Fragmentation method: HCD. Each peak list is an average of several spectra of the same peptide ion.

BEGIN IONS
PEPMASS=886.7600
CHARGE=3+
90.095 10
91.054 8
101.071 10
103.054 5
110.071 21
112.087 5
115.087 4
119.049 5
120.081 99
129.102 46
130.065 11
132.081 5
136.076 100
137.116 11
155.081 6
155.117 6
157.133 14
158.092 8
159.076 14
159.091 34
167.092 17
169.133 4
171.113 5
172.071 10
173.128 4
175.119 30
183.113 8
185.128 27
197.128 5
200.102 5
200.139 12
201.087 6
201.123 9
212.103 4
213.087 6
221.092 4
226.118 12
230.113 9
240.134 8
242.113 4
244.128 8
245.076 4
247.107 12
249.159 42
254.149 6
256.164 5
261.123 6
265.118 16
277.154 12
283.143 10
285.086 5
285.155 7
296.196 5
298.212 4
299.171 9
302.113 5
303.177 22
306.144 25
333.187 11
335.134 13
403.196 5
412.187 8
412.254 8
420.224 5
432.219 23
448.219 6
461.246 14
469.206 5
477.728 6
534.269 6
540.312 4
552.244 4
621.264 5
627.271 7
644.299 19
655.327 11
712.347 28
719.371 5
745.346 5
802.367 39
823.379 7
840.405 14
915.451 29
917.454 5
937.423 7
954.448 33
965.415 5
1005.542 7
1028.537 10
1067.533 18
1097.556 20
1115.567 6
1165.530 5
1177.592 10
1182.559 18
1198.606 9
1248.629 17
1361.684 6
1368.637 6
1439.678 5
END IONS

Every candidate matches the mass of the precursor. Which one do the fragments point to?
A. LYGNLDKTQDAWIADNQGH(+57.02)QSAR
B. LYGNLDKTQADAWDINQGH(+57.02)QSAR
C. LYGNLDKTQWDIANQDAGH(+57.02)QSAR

B

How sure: 99%
Peak identities: y1 at 175.119; y3 at 333.187; y4 at 461.246; y5 at 655.327; y6 at 712.347; y7 at 840.405; y8 at 954.448; y8(2+) at 477.728; y9 at 1067.533; y9(2+) at 534.269; y10 at 1182.559; y11 at 1368.637; y12 at 1439.678; b2 at 277.154; b4 at 448.219; y1-NH3 at 158.092; y7-NH3 at 823.379; y8-NH3 at 937.423; y10-NH3 at 1165.530; a2 at 249.159; a4 at 420.224; internal GNL at 285.155; internal YGN at 335.134; imm Q at 101.071; imm H at 110.071; imm R-NH3 at 112.087; imm Y at 136.076; imm W at 159.091